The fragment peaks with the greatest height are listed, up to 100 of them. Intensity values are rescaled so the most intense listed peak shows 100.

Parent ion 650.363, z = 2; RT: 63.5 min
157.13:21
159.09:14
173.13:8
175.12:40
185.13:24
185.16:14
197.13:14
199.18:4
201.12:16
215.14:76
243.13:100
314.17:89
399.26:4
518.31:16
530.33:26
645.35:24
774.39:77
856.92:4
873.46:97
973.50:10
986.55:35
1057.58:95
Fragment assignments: 175.12 is y1 +R; 530.33 is y4 +LIE; 645.35 is y5 +D; 774.39 is y6 +E; 873.46 is y7 +V; 986.55 is y8 +L; 1057.58 is y9 +A; 243.13 is b2 +LE; 314.17 is b3 +A; 215.14 is a2; 157.13 is int(AL-CO); 185.13 is int(AL)
Candidate sequences:
1. LEALVEDLIER (very high)
Mods: none; Formula: C57H98N14O20; Monoisotopic mass: 1298.7082 Da; Bond coverage: 7 of 10; Observed mass: 1298.711 Da; Order not shown by the fragments: L1-E2, L8-E10

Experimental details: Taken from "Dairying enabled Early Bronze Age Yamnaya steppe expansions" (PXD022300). Sample conditions: organism: Homo sapiens; material: dental calculus (ancient). Digested with trypsin. The mass spectrometer was Q Exactive HF.